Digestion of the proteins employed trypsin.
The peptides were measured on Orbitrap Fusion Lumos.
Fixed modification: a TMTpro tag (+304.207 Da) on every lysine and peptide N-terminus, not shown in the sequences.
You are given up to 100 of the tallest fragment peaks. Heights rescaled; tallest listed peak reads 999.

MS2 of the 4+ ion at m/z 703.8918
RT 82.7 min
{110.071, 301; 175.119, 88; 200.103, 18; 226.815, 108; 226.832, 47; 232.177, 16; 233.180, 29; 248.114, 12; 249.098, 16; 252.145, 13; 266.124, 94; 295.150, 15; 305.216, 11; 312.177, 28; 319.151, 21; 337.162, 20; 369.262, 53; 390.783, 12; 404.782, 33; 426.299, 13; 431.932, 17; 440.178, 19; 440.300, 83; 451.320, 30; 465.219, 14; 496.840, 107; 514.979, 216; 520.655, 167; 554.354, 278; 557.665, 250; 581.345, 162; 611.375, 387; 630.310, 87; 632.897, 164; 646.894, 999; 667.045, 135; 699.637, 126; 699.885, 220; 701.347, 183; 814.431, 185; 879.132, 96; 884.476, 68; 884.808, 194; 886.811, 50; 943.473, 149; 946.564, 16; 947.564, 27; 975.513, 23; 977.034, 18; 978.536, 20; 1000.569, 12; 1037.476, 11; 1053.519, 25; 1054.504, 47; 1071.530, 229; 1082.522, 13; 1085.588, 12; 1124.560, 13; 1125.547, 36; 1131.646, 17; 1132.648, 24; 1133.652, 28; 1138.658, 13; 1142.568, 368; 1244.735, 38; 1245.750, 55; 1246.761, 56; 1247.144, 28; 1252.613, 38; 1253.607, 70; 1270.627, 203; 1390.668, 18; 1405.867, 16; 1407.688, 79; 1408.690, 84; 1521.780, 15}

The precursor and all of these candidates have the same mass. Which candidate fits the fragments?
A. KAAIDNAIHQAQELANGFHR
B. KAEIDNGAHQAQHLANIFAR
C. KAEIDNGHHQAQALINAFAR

Candidate A. Series b and y, matched ions: 22 for A, 3 for B and 3 for C.

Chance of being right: 99%
Fragment annotation: 175.119 is y1 | 312.177 is y2 | 630.310 is y5 | 701.347 is y6 | 814.431 is y7 | 943.473 is y8 | 1071.530 is y9 | 1142.568 is y10 | 1270.627 is y11 | 1407.688 is y12 | 369.262 is b1 2+ | 404.782 is b2 2+ | 440.300 is b3 2+ | 496.840 is b4 2+ | 554.354 is b5 2+ | 611.375 is b6 2+ | 646.894 is b7 2+ | 1405.867 is b8 | 514.979 is b9 3+ | 557.665 is b10 3+ | 581.345 is b11 3+ | 667.045 is b13 3+ | 295.150 is y2-NH3 | 1053.519 is y9-H2O | 1054.504 is y9-NH3 | 1124.560 is y10-H2O | 1125.547 is y10-NH3 | 1252.613 is y11-H2O | 1253.607 is y11-NH3 | 1390.668 is y12-NH3 | 699.637 is parent-NH3 4+ | 200.103 is int(QA) | 266.124 is int(HQ) | 337.162 is int(HQA) | 465.219 is int(HQAQ) | 110.071 is imm H | 305.216 is whole tag | 699.885 is parent-NH3 4+ isotope | 1408.690 is y12 isotope